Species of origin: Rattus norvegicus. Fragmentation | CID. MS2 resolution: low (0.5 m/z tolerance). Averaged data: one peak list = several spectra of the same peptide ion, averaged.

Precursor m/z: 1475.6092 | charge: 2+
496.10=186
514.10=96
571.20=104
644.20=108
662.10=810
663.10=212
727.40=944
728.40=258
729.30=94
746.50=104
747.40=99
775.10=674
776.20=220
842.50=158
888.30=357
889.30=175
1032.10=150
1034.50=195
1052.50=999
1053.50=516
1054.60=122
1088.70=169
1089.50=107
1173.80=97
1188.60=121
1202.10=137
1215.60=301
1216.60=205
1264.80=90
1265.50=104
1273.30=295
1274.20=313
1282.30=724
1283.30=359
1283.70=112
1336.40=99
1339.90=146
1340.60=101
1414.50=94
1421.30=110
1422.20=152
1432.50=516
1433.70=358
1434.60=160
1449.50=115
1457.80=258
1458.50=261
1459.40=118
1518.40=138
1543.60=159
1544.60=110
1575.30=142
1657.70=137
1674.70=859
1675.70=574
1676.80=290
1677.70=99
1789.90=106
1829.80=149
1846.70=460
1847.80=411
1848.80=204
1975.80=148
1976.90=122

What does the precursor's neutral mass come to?
With 1.00728 as the proton mass, (m/z − 1.00728) × 2 = 2949.204 Da.

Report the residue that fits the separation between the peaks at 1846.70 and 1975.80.
The gap is 129.10, which matches glutamate (E), residue mass 129.04.

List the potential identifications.
C(pyrocam)EDC(cam)GGLLSEGDNQGC(cam)YPLDGHILC(cam)K (firm, 99%)

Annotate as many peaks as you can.
644.20: b6-H2O
662.10: b6
663.10: b6 isotope
727.40: y6
728.40: y6 isotope
775.10: b7
776.20: b7 isotope
842.50: y7
888.30: b8
889.30: b8 isotope
1032.10: y18²⁺
1034.50: y9-H2O
1052.50: y9
1053.50: y9 isotope
1088.70: y19²⁺
1202.10: y22²⁺
1215.60: y10
1216.60: y10 isotope
1282.30: y23²⁺
1432.50: y12
1433.70: y12 isotope
1518.40: b14
1543.60: y13-NH3
1544.60: y13-NH3 isotope
1657.70: y14-NH3
1674.70: y14
1675.70: y14 isotope
1829.80: y16-NH3
1846.70: y16
1847.80: y16 isotope
1975.80: y17
1976.90: y17 isotope